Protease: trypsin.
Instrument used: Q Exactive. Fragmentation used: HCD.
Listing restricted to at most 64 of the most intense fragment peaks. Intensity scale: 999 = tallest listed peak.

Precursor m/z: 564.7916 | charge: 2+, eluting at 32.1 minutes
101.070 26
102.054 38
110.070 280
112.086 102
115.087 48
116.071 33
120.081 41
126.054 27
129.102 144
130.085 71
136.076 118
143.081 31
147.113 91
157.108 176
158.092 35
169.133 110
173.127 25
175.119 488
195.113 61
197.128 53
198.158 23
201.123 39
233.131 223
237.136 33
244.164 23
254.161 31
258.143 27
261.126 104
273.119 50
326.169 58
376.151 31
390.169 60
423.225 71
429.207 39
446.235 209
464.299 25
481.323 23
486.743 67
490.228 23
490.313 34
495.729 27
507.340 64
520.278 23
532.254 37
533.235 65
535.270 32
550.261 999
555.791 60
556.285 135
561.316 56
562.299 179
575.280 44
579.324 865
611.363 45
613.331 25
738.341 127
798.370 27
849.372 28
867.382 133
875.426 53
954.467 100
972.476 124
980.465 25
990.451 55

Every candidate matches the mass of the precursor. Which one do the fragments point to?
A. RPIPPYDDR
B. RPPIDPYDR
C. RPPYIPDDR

Answer: B (RPPIDPYDR). Looking at matched b and y ions, we get 7 for A, 9 for B and 6 for C.

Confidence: 99%
Marked peaks: [(112.086, "R-NH3 immonium"), (136.076, "Y immonium"), (157.108, "y1-H2O+"), (158.092, "y1-NH3+"), (175.119, "y1+"), (195.113, "internal-PP"), (237.136, "b2-NH3+"), (254.161, "b2+"), (273.119, "y2-NH3+"), (326.169, "internal-PID"), (376.151, "internal-DPY"), (423.225, "internal-PPID"), (429.207, "y7-H2O++"), (464.299, "b4+"), (486.743, "y8++"), (520.278, "internal-PPIDP"), (532.254, "y4-H2O+"), (533.235, "y4-NH3+"), (550.261, "y4+"), (555.791, "precursor-H2O++"), (556.285, "precursor-NH3++"), (561.316, "b5-H2O+"), (562.299, "b5-NH3+"), (579.324, "b5+"), (875.426, "y7+"), (954.467, "b8+"), (972.476, "y8+")]